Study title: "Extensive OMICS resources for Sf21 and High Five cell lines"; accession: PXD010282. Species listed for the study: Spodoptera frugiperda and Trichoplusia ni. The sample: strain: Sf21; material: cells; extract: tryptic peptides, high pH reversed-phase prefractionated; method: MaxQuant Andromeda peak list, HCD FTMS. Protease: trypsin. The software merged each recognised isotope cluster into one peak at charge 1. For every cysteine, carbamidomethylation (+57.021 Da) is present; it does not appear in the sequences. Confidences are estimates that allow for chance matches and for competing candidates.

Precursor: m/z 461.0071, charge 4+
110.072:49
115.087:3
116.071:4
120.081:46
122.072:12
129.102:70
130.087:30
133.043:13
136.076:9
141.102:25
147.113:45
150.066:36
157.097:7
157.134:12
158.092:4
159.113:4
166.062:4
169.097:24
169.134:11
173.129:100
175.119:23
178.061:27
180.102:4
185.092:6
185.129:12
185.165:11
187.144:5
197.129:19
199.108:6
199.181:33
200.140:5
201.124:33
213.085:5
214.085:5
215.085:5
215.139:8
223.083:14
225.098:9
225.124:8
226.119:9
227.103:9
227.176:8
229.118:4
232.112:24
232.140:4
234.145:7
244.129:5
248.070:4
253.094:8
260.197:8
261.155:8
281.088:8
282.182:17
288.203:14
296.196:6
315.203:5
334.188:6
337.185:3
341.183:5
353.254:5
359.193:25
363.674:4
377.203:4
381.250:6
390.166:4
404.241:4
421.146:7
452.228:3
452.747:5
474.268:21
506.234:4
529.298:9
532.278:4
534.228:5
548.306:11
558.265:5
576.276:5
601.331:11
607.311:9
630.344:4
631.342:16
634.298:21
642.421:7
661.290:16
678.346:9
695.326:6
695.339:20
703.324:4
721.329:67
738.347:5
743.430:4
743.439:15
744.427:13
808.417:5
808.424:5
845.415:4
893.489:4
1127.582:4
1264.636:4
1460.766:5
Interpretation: PALVPVHHSPTFAKPDK (prob. 85%)
Modified residues: none | Monoisotopic mass: 1839.9996 Da | Matched intensity: 29% | Stretches of unproven order: P1-A2, P5-V6, H8-K14, P15-D16
Fragment annotation:
mz,ion
129.10,y1-H2O
110.07,immonium H
120.08,immonium F
147.11,y1
130.09,y1-NH3
359.19,y3
141.10,a2
169.10,b2
282.18,b3
334.19,internal-PVH
296.20,internal-VPV
381.25,b4
1460.77,y13
341.18,y3-H2O
353.25,a4
244.13,y2-H2O
1264.64,y11
180.10,y3(2+)
1127.58,y10